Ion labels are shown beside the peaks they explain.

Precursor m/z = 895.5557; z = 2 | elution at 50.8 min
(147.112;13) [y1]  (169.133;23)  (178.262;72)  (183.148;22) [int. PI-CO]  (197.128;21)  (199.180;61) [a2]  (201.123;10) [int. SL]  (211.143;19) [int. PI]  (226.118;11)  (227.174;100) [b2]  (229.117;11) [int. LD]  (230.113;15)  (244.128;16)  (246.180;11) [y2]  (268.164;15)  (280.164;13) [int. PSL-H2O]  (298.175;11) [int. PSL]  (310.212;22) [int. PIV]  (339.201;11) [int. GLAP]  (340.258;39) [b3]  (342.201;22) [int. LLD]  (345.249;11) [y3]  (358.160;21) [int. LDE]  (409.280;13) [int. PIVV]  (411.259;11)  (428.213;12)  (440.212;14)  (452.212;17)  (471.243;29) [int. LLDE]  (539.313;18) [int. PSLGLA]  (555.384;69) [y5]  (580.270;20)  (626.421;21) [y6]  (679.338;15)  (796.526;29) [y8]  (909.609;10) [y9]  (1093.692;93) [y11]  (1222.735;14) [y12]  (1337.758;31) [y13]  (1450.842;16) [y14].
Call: LLLLDEPSLGLAPIVVK (0.99)
Chemical formula: C85H148N18O23
Calculated mass: 1789.0965 Da
Error: +0.2 ppm
Intensity explained: 74%
Backbone bonds with an ion: 12 of 16
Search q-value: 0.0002
Observed mass: 1789.097 Da
Stretches of unproven order: P7-S8, G10-L11, P13-I14

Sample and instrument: Digestion was done with trypsin. Setup: Orbitrap Fusion Lumos, HCD.